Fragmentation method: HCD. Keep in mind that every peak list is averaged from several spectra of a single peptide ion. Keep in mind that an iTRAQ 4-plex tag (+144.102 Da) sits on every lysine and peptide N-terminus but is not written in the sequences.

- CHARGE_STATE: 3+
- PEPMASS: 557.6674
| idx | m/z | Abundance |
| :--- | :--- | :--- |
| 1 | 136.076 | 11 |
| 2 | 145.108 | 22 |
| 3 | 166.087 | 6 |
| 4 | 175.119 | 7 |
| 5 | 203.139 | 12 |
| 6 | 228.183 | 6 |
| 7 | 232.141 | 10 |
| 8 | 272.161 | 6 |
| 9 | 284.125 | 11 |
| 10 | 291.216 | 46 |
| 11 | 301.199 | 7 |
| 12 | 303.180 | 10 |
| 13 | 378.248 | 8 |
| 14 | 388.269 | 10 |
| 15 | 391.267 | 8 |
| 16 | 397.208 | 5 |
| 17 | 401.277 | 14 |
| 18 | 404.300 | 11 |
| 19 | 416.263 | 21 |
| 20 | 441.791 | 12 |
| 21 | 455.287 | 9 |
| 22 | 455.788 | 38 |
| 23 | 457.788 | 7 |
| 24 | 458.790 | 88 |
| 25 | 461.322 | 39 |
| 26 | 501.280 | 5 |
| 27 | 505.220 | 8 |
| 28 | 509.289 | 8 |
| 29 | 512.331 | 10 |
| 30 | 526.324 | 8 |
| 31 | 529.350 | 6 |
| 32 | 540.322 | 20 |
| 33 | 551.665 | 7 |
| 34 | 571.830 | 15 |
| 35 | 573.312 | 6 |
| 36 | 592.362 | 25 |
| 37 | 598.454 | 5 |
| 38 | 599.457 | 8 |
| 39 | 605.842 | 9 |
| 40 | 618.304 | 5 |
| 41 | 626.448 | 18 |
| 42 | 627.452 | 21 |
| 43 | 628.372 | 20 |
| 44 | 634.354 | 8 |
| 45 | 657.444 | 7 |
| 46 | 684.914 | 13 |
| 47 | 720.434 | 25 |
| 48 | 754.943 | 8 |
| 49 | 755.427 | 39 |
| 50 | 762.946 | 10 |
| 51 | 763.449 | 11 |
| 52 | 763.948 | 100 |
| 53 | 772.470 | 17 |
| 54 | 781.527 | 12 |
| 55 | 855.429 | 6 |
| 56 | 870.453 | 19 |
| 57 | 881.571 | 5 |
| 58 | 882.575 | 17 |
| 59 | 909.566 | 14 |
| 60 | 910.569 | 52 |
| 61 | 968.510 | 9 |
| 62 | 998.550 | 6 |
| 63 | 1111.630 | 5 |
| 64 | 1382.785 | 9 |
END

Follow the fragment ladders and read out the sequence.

The precursor, m/z 557.6674 with charge state 3+, has neutral mass 1669.980 Da.

y fragments, read from the C-terminus, starting with one water and one proton (19.018):
y1 291.216: +272.198 = K(+144.10)
y2 404.300: +113.084 = L/I
y3 461.322: +57.022 = G
y4 592.362: +131.040 = M
y5 755.427: +163.065 = Y
y6 870.453: +115.026 = D
The whole peptide (MH+) lies 800.53 above the last y ion, matching unidentified residues

For the b series, read from the N-terminus and start from a proton (1.007):
b1 232.141: +231.134 = S with the terminal +144.10
b2 303.180: +71.039 = A
b3 416.263: +113.083 = L/I
b4 529.350: +113.087 = L/I

b 529.350 plus y 870.453 differs from the neutral mass plus two protons by 272.19 = K(+144.10)

The matching peptide is SALLKDYMGLK; 1669.980 Da is its calculated mass. The masses do not tell L from I, so that choice is not read from the ladders.

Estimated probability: 99%
Identified fragments: 136.076: Y immonium; 145.108: intact tag; 232.141: b1; 291.216: y1; 303.180: b2; 388.269: a3; 401.277: b5++; 404.300: y2; 416.263: b3; 458.790: b6++; 461.322: y3; 529.350: b4; 540.322: b7++; 551.665: parent-H2O+++; 571.830: y7++; 592.362: y4; 605.842: b8++; 628.372: y8++; 634.354: b9++; 684.914: y9++; 720.434: y10++; 755.427: y5; 870.453: y6